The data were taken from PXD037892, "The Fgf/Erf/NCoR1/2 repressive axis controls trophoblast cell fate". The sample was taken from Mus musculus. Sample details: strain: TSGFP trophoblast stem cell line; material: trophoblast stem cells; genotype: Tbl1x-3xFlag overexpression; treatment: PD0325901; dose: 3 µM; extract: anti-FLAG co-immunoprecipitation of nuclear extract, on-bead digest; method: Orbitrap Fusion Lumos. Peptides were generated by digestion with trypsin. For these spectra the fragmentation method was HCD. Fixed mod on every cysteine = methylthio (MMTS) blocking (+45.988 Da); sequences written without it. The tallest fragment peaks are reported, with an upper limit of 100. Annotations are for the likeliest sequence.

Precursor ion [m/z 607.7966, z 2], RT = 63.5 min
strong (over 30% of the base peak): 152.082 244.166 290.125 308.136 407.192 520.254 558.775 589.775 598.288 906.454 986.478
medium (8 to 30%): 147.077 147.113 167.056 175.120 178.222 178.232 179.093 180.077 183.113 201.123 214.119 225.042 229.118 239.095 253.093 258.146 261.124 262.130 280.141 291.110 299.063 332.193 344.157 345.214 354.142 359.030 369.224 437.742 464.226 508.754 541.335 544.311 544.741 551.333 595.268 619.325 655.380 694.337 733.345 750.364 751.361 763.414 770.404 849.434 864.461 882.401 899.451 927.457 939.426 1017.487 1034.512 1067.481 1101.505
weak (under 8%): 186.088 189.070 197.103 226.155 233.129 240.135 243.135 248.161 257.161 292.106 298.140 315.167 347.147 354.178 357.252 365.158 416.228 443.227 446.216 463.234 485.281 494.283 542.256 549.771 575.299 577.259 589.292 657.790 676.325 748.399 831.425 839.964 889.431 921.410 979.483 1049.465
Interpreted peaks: 244.17 (y2); 986.48 (y9); 147.11 (y1); 1101.51 (y10); 770.40 (y7); 229.12 (b2); 201.12 (a2); 541.34 (y5); 655.38 (y6); 899.45 (y8); 298.14 (b3-18); 357.25 (y3); 226.16 (y2-18); 542.26 (y10-18(2+))
ID: LDSEDNPSLPK
Reliability: 0.99
Mods: none; Chemical formula: C51H83N13O21; Calculated mass: 1213.5826 Da; Error: -3.3 ppm; Intensity explained: 17%; Bond coverage: 9 of 10; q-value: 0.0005; From protein: Spindlin interactor and repressor of chromatin-binding protein (Spindoc, Q05AH6); Peptide ends: one end was not made by the enzyme; Stretches of unproven order: P7-S8